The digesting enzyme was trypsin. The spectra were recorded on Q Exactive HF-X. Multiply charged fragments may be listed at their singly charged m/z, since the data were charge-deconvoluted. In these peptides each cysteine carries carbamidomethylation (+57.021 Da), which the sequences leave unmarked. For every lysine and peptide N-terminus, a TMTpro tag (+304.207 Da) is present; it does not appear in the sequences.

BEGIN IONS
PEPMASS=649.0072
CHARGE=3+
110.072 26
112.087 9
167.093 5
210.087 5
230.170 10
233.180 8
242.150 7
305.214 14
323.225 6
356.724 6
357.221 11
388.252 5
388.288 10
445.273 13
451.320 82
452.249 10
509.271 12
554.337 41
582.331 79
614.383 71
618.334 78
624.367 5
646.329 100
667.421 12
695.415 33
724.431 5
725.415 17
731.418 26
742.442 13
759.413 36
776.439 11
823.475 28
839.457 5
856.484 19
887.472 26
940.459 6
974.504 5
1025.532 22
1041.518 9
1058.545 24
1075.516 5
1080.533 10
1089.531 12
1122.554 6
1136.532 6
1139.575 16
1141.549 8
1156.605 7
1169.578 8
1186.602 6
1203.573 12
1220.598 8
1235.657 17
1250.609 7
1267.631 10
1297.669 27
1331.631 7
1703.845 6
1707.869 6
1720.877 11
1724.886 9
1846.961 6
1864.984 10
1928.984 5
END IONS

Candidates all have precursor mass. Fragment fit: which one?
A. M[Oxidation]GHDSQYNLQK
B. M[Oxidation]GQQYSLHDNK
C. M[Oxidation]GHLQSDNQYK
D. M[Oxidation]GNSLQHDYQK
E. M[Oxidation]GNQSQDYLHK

Final answer: C, M[Oxidation]GHLQSDNQYK. Matching b and y ions: 4 for A, 3 for B, 15 for C, 7 for D and 3 for E.

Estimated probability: 0.99
Assigned peaks: 110.072 = immonium H, 242.150 = internal-LQ, 305.214 = whole tag, 445.273 = b2-CH4SO, 451.320 = y1, 452.249 = b1, 509.271 = b2, 582.331 = b3-CH4SO, 614.383 = y2, 618.334 = a3, 646.329 = b3, 695.415 = b4-CH4SO, 724.431 = y3-H2O, 725.415 = y3-NH3, 731.418 = a4, 742.442 = y3, 759.413 = b4, 823.475 = b5-CH4SO, 839.457 = y4-NH3, 856.484 = y4, 887.472 = b5, 974.504 = b6, 1025.532 = b7-CH4SO, 1041.518 = y6-NH3, 1058.545 = y6, 1089.531 = b7, 1139.575 = b8-CH4SO, 1169.578 = y7-NH3, 1186.602 = y7, 1203.573 = b8, 1267.631 = b9-CH4SO, 1331.631 = b9